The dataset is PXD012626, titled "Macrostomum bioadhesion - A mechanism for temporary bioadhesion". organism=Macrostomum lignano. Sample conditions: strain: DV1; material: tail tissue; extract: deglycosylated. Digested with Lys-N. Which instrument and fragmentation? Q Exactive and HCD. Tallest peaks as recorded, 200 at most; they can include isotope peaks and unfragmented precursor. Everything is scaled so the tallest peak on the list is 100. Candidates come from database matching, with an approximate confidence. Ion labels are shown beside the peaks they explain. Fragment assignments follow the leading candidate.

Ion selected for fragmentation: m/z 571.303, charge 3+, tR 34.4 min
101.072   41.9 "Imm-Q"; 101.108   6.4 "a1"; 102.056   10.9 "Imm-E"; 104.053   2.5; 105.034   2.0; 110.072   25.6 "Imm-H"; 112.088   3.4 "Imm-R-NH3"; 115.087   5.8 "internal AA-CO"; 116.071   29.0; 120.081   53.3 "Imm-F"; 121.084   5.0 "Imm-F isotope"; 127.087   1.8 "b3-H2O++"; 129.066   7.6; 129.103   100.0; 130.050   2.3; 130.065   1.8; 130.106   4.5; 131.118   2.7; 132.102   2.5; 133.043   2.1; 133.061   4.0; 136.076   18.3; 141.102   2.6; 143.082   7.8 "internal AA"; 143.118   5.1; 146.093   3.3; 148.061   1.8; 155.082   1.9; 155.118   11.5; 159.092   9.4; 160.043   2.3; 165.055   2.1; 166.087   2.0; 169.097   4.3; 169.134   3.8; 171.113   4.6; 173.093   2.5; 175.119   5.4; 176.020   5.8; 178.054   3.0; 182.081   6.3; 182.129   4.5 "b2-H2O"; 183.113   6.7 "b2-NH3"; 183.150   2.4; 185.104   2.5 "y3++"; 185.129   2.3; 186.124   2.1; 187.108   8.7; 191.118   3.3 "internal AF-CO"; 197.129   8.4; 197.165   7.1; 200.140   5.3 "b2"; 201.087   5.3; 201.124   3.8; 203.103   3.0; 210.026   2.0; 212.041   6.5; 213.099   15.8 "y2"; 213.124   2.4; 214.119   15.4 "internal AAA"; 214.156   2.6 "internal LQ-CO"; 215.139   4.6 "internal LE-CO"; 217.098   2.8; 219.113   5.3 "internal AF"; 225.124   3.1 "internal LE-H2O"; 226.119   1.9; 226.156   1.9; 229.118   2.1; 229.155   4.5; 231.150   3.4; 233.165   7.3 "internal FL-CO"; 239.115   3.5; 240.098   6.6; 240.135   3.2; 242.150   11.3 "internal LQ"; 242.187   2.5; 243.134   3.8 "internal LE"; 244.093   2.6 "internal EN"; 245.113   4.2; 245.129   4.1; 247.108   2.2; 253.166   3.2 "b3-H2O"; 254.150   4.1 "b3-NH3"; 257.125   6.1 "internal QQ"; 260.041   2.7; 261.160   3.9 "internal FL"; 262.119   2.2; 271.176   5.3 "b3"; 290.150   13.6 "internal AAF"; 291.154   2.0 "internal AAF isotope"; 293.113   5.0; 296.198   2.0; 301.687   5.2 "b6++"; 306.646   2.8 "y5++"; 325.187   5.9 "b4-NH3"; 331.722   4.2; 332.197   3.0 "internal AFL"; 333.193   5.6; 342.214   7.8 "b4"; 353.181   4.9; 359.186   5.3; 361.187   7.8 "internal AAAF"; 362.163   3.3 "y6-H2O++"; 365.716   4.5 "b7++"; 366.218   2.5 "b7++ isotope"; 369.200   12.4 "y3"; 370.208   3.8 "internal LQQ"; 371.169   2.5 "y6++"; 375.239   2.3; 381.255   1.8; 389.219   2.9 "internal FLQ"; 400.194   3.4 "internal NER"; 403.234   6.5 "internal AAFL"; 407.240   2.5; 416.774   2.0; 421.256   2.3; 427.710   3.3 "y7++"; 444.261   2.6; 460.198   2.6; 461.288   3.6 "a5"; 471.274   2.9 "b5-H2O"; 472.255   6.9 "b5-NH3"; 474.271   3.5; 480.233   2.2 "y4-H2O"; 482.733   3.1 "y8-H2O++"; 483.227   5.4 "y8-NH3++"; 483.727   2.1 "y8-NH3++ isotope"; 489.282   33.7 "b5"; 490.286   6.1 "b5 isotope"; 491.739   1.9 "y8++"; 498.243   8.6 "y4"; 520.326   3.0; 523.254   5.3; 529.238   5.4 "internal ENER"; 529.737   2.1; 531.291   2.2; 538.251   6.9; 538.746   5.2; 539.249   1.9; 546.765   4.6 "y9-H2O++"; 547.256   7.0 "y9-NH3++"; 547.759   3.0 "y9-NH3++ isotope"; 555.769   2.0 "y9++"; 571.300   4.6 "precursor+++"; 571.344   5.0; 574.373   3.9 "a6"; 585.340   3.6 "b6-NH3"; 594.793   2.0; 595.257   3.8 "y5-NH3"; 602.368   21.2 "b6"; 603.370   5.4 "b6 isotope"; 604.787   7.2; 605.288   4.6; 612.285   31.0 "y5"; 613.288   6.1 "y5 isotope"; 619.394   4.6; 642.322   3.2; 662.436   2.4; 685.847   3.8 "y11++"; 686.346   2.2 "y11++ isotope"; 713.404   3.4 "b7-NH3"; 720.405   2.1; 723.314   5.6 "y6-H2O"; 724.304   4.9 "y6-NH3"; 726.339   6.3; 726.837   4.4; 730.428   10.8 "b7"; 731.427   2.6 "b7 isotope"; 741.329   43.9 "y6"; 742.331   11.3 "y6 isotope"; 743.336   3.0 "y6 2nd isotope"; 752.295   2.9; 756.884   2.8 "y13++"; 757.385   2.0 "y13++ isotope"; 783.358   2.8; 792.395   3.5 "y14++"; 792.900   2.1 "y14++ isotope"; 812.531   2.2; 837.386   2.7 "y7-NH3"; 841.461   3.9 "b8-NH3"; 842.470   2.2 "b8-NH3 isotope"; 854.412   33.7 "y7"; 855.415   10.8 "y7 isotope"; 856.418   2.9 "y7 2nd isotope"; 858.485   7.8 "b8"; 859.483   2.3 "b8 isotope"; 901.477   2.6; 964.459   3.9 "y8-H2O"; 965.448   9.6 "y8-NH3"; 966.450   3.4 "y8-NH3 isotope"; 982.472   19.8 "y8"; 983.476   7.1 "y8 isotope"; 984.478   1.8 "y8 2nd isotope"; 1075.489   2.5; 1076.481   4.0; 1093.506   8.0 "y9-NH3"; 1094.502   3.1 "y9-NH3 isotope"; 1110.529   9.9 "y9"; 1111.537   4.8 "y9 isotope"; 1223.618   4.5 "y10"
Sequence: KAAAFLQQLENERHG
Confidence: confident, 99%
Modified residues: none; Elemental formula: C74H118N24O23; Share of listed intensity explained: 62%; Bonds covered: 13 of 14; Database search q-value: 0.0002